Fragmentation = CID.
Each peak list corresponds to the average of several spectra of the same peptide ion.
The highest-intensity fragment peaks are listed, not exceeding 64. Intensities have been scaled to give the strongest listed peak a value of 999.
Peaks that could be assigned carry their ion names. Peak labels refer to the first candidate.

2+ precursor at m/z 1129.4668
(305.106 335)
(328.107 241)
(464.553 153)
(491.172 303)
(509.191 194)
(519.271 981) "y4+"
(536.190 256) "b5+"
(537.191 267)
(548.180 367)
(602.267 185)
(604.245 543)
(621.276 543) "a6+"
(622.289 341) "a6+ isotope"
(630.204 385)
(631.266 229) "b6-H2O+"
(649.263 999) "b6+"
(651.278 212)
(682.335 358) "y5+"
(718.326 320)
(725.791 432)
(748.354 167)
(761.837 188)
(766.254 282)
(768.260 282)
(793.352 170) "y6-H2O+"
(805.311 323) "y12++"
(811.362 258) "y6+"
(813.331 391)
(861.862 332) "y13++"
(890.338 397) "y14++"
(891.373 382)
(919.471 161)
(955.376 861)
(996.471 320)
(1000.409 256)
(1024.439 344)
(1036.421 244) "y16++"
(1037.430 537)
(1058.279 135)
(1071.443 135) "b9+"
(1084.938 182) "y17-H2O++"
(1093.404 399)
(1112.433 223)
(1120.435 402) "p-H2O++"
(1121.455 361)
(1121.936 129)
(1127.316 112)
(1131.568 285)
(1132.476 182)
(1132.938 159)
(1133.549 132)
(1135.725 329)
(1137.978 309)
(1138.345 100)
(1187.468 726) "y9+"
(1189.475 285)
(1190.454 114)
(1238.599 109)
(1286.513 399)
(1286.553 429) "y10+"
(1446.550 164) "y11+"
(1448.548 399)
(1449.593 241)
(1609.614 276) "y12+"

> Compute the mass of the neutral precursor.
With 1.00728 as the proton mass, (m/z − 1.00728) × 2 = 2256.919 Da.

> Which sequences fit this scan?
ADYEGLYC[+57.0215]VSC[+57.0215]EEYKDEK
How sure: 99%

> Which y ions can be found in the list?
y4, y5, y6, y9, y10, y11, y12, y13, y14 and y16.